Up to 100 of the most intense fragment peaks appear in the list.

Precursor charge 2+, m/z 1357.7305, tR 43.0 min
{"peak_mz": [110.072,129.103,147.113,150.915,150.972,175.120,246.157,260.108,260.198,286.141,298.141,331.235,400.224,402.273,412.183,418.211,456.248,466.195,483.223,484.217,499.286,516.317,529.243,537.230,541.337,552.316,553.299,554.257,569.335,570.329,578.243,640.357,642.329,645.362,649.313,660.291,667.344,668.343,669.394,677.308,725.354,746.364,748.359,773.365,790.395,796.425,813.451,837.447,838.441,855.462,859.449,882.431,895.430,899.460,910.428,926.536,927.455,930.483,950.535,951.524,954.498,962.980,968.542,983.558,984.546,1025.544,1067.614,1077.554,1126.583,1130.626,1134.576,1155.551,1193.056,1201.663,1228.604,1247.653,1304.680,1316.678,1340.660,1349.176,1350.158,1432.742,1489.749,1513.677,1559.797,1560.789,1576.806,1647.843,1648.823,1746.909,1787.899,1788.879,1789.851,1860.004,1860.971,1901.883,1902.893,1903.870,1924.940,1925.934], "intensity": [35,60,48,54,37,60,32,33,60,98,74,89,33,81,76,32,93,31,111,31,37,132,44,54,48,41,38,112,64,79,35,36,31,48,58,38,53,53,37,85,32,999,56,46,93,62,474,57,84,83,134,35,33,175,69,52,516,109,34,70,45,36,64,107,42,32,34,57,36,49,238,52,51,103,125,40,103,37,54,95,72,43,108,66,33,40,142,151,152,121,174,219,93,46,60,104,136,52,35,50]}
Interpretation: GEVIGINTAIVASGQGIGFAIPSNMAAR 0.99
PTMs: none; Chemical formula: C118H196N34O37S; Calculated mass: 2713.4221 Da; Mass error: +9.0 ppm; Matched intensity: 36%; Backbone bonds with an ion: 19 of 27; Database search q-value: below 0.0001; Protein: Probable periplasmic serine endoprotease DegP-like (DVU_1468, Q72C16); Measured neutral mass: 2713.446 Da
Peaks accounted for: y7 (746.364), y11 (1134.576), y17 (1647.843), y16 (1576.806), y8 (859.449), y18 (1746.909), y9 (930.483), y15 (1489.749), y13 (1304.680), b3 (286.141), b5 (456.248), b9-NH3 (838.441), b9 (855.462), b10-NH3 (951.524), b10 (968.542), b6 (569.335), y1 (175.120), y6 (649.313), y10 (1077.554), b9-H2O (837.447), a6 (541.337), y19 (1860.004), y14 (1432.742), y12 (1247.653), b11 (1067.614), b10-H2O (950.535), y2 (246.157)
Likely also present: MQGFNVLHPMGWDAFGLPAENAAIK, 2+, precursor 1357.67. Ions: y1 (147.113), b2 (260.108), y2 (260.198), y3 (331.235), y4 (402.273), y5 (516.317), b5 (578.243), y6 (645.362), b6 (677.308), b7 (790.395), y8 (813.451), y9 (926.536), b8 (927.455), y10 (983.558), y11 (1130.626), b10 (1155.551), y12 (1201.663), b13 (1513.677), y15 (1559.797), b17 (1901.883), y18 (1924.940)

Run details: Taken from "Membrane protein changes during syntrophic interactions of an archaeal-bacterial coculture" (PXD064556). Organisms in this study: Nitratidesulfovibrio vulgaris str. Hildenborough and Methanococcus maripaludis S2. Sample conditions: material: whole cells; medium: CCMA medium, anaerobic, 37 °C; time: stationary phase. Digestion of the proteins employed trypsin. Instrument: Orbitrap Exploris 480 (fragmentation by HCD).